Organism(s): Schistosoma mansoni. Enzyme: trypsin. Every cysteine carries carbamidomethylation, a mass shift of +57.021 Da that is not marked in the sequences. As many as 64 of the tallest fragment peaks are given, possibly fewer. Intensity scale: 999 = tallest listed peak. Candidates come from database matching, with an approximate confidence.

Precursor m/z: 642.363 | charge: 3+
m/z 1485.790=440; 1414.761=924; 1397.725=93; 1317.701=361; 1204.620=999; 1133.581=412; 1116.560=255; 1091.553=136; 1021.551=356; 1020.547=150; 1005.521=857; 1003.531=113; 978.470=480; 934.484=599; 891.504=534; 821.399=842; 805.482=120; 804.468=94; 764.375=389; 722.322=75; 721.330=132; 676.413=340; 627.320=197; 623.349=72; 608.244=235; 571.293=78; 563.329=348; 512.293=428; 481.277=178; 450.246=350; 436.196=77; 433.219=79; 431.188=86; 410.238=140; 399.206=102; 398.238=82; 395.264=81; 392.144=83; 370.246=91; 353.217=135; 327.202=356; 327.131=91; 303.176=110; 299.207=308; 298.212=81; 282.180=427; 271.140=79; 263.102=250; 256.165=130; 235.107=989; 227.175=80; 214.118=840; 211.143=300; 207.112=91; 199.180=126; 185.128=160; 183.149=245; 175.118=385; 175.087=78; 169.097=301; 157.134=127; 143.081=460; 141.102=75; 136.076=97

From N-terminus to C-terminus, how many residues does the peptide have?
It contains 19 residues.

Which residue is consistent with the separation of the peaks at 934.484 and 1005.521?
The separation is 71.037, consistent with alanine (A) at residue mass 71.037.

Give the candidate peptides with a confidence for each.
{"AAALIAPLAQALGHDLSHR": "confident"}

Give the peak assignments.
y1	175.118
y3	399.206
y4	512.293
y5	627.320
y6	764.375
y7	821.399
y8	934.484
y9	1005.521
y10	1133.581
y11	1204.620
y12	1317.701
y13	1414.761
y14	1485.790
b2	143.081
b3	214.118
b4	327.202
y10-17	1116.560
y13-17	1397.725
a4	299.207
internal AP-28	141.102
internal AL-28	157.134
internal AP	169.097
internal PL-28	183.149
internal AL	185.128
internal LI-28	199.180
internal PL	211.143
internal LI	227.175
internal AAL	256.165
internal AQA	271.140
internal IAP	282.180
internal ALI	298.212
internal APLA	353.217
internal LIAP	395.264
internal PLAQ	410.238
internal PLAQA	481.277

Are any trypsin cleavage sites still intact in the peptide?
No missed sites.

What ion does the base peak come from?
The ion at m/z 1204.620 is y11, corresponding to the last 11 residues (AQALGHDLSHR), charge 1+.